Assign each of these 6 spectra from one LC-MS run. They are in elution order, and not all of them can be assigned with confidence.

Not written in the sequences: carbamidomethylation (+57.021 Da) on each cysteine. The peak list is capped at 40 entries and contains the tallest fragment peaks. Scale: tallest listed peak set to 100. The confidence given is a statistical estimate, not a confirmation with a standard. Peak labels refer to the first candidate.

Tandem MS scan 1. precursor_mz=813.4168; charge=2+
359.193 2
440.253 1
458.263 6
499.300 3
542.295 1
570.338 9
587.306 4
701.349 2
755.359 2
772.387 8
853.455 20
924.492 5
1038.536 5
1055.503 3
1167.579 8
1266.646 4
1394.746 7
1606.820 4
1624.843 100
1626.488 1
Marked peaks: none
Leading candidate: no peptide assigned
Several fragments fit a peptide of similar m/z: TEKVENAPADAPNIR (2+, m/z 812.91): 359.19 = b3; 458.26 = b4; 499.30 = y4; 570.34 = y5; 587.31 = b5; 701.35 = b6; 772.39 = b7; 853.46 = y8; 924.49 = y9; 1038.54 = y10; 1055.50 = b10; 1167.58 = y11; 1266.65 = y12; 1394.75 = y13

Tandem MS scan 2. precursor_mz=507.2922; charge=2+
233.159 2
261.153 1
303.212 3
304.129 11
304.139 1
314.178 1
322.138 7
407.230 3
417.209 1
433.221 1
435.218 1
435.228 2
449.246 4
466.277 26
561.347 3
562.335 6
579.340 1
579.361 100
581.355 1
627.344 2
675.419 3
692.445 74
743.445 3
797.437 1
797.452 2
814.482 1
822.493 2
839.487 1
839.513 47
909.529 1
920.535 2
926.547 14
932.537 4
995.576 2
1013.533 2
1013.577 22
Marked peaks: 303.21 = y2 +KR; 466.28 = y3 +Y; 579.36 = y4 +I; 407.23 = y6++ +SF; 435.23 = b4; 449.25 = y3-NH3; 561.35 = y4-H2O; 562.34 = y4-NH3; 417.21 = b4-H2O; 1013.58 = p; 304.13 = SSF-H2O internal; 322.14 = SSF internal
Leading candidate: ISSFIYKR (60%)

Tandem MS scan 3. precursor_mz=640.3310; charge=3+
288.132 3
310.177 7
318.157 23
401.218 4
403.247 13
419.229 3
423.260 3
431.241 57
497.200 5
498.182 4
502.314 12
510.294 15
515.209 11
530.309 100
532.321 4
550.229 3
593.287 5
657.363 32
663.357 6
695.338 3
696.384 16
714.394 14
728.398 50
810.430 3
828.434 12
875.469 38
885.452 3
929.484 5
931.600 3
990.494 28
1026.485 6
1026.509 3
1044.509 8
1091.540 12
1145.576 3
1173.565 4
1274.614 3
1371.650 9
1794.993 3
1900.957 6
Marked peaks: 310.18 = y2 +YK; 929.48 = y7; 1044.51 = y8 +D; 1274.61 = y10 +MV; 875.47 = b7; 990.49 = b8 +D; 1026.49 = y8-H2O
Leading candidate: M[Oxidation]KKIQMVDLQSQYYK (35%)

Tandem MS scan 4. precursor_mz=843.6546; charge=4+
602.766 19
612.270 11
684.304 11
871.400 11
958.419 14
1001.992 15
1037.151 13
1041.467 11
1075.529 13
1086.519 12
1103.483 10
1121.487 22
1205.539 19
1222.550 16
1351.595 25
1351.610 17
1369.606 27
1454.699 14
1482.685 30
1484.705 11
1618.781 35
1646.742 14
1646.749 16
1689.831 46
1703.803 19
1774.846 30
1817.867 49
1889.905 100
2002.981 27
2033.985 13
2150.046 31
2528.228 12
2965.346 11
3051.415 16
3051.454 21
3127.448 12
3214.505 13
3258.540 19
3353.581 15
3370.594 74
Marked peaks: none
Leading candidate: unknown

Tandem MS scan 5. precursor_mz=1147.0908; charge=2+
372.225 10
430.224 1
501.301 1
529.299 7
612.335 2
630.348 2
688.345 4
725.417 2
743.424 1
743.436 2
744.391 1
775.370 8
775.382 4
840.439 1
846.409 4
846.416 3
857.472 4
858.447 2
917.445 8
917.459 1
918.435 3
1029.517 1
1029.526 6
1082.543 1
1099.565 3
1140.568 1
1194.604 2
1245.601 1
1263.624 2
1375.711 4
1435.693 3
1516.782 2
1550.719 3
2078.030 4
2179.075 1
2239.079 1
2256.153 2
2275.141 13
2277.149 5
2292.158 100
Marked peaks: none
Leading candidate: none found
Several fragments fit a peptide of similar m/z: ITSQVTLNGNAYIAASGCVPQK (2+, m/z 1146.59): 372.23 = y3; 529.30 = b5; 630.35 = b6; 688.35 = y6; 775.38 = y7; 846.42 = y8; 857.47 = b8; 917.45 = y9; 1435.69 = y14; 2078.03 = y20; 2179.08 = y21

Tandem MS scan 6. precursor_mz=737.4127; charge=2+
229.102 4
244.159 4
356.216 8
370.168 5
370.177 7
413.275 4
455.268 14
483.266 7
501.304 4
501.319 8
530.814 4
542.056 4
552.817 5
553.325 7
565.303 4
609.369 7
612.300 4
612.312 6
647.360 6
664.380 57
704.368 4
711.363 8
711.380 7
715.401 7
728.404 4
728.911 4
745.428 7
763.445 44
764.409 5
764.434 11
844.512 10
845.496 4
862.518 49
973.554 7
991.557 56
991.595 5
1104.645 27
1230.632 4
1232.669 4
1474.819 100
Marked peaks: none
Leading candidate: no reliable match

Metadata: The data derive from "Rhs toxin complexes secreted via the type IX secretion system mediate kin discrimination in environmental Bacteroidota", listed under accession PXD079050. Sample: Chryseobacterium nematophagum. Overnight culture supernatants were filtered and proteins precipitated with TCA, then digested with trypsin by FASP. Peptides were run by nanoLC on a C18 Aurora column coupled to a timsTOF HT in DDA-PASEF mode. Peptides were generated by digestion with trypsin. Mass spectrometer used: timsTOF HT.